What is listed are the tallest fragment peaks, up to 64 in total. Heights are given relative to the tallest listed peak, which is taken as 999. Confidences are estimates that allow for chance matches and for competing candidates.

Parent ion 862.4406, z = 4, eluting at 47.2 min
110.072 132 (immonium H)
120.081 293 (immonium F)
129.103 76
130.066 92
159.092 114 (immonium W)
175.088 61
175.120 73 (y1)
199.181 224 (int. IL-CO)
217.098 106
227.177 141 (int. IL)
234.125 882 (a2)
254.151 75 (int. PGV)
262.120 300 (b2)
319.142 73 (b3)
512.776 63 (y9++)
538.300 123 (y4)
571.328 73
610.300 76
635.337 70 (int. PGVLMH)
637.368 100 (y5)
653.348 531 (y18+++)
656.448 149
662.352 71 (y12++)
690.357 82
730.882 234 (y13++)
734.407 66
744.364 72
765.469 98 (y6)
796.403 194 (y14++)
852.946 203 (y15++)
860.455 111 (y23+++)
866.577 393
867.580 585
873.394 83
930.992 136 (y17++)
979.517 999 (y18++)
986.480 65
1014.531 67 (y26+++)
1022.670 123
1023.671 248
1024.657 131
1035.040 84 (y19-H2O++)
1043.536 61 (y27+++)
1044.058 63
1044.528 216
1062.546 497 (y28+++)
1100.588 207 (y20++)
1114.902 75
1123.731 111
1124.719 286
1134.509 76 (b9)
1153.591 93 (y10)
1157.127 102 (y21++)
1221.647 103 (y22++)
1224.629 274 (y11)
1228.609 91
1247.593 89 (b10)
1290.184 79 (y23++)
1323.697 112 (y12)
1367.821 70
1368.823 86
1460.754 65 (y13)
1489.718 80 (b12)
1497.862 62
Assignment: NFGSWLYHEILEPGVLMHVAESGDKVYTVR
P(correct): 0.99
Mods: none | Elemental formula: C158H236N40O45S | Monoisotopic mass: 3445.7129 Da | Precursor error: +5.9 ppm | Share of listed intensity explained: 67% | Bonds covered: 20 of 29 | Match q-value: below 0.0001 | Organism: Nitratidesulfovibrio vulgaris | Observed mass: 3445.733 Da

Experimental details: The study's record names Nitratidesulfovibrio vulgaris str. Hildenborough and Methanococcus maripaludis S2. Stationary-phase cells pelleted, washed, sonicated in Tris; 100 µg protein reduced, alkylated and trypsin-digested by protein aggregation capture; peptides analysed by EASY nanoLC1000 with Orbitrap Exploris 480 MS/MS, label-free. Enzymatic digestion was performed using trypsin. Instrument: Orbitrap Exploris 480 (fragmentation by HCD).